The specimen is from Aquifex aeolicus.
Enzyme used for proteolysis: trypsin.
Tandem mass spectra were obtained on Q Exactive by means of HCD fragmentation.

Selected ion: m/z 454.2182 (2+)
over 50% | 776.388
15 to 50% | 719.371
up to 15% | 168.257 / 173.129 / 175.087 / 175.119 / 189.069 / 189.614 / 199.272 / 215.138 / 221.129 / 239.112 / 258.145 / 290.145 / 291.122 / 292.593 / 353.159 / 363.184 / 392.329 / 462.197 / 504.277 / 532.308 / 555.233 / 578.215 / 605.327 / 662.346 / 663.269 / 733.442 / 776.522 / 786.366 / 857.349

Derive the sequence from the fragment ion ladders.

Precursor m/z 454.2182 at 2+ works out to 906.422 Da neutral mass.

Take water plus a proton (19.018) as the start and read the y series from the C-terminus:
y1 175.119: +156.101 = R
y 504.277: +329.158 = a gap, left open
y 605.327: +101.050 = T
y 662.346: +57.019 = G
y 719.371: +57.025 = G
y 776.388: +57.017 = G
The gap from the last y ion to the whole peptide (MH+) is 131.04, which corresponds to M

Result: MGGGT[329.158]R, incomplete where a mass is shown.

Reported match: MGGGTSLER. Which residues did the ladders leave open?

329.158 Da is SLE, whose residues add up to 329.159.
Total: 906.423 Da calculated, 906.422 Da from the precursor.

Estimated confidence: 0.99
Assigned peaks:
m/z 776.388: y8
m/z 719.371: y7
m/z 175.119: y1
m/z 662.346: y6
m/z 189.069: b2
m/z 504.277: y4
m/z 605.327: y5